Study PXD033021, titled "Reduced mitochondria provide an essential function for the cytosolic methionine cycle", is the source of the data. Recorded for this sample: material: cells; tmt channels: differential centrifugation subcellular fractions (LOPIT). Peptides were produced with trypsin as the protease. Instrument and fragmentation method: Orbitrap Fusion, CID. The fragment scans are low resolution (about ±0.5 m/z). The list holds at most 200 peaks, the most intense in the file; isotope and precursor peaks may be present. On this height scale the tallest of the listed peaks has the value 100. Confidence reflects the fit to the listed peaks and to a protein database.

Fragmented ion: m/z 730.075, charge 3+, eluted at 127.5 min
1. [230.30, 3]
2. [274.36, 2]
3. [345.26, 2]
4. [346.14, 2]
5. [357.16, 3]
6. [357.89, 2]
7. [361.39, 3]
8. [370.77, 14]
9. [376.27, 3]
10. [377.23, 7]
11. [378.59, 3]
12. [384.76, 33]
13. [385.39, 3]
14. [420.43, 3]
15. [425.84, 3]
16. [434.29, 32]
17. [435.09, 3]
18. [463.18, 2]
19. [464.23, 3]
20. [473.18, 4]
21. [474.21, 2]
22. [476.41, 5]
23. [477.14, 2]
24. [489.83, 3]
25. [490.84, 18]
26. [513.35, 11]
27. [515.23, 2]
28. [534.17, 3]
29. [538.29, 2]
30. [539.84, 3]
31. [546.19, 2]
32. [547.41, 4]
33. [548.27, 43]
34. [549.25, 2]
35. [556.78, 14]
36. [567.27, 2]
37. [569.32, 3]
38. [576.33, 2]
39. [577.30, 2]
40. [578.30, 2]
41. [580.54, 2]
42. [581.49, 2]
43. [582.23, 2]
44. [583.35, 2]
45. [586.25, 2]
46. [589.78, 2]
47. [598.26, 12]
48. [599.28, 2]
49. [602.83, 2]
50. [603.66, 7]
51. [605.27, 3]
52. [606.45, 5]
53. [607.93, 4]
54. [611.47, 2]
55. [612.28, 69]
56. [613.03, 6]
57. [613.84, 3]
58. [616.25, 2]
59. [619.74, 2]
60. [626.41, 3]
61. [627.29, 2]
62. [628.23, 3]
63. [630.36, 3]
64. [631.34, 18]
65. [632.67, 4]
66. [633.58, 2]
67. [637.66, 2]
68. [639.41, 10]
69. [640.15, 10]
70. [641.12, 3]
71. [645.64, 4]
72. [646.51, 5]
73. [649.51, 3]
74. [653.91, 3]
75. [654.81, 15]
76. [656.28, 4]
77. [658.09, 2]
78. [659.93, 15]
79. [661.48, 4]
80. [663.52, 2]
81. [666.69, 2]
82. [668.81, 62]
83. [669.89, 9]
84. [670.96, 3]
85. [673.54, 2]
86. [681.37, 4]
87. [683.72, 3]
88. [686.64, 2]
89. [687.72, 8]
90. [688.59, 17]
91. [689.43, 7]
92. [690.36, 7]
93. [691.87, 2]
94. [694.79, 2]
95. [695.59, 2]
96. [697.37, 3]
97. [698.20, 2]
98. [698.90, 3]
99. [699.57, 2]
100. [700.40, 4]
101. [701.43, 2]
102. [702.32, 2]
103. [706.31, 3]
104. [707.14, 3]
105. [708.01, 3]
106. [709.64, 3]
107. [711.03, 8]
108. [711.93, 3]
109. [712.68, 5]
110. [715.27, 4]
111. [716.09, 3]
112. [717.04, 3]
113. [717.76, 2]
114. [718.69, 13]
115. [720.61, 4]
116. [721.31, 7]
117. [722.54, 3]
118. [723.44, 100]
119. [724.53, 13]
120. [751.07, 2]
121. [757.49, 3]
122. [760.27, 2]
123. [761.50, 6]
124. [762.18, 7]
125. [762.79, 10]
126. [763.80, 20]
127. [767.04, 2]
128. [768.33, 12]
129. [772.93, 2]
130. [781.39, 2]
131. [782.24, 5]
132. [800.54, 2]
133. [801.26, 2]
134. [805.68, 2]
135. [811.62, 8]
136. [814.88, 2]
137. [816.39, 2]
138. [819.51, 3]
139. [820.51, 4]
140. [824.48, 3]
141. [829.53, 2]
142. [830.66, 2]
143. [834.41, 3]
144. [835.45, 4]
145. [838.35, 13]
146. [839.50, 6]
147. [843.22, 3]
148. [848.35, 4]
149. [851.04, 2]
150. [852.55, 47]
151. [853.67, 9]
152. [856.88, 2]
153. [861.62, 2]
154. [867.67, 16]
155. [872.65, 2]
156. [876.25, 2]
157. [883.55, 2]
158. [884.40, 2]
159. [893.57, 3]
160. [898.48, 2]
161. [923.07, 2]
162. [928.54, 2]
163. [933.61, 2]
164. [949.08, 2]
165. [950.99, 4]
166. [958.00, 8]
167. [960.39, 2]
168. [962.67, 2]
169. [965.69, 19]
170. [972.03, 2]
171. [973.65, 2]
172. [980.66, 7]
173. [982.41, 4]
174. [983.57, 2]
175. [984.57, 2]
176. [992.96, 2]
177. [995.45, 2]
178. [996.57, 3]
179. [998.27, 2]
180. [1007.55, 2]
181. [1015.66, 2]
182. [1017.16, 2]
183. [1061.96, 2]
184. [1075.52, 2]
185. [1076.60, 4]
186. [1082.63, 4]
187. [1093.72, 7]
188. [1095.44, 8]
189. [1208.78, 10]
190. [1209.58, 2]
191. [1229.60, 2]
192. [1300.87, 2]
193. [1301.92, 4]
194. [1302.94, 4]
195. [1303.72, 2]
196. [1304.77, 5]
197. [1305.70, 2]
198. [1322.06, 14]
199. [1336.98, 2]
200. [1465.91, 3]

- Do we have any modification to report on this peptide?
  Yes; a TMT 6/10/11-plex tag on the N-terminus.

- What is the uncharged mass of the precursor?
  2187.203 Da, the result of (m/z minus 1.00728) times 3.

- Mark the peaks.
  - y3, 345.26
- b4 2+, 384.76
- b5 2+, 434.29
- b6 2+, 490.84
- y5, 513.35
- b7 2+, 548.27
- b8 2+, 612.28
- y6, 626.41
- b3, 631.34
- b9-H2O 2+, 659.93
- b9 2+, 668.81
- y13 2+, 711.03
- y7, 723.44
- y7 iso1, 724.53
- b4, 768.33
- b12 2+, 838.35
- y8, 852.55
- y8 iso1, 853.67
- b5, 867.67
- y9, 965.69
- b6, 980.66
- y10, 1093.72
- b7, 1095.44
- y11, 1208.78
- y11 iso1, 1209.58
- b10, 1465.91

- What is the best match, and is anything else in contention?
  (tmt)-TWNHVLDQLEPLPAGLR
Assignment confidence: firm
Lower-ranked matches: nothing close

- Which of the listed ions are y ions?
  y3, y5, y6, y7, y8, y9, y10, y11 and y13.

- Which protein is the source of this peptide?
  LicD/FKTN/FKRP nucleotidyltransferase domain-containing protein (PAPYR_8571, A0ABQ8UG19), residues 615 to 631.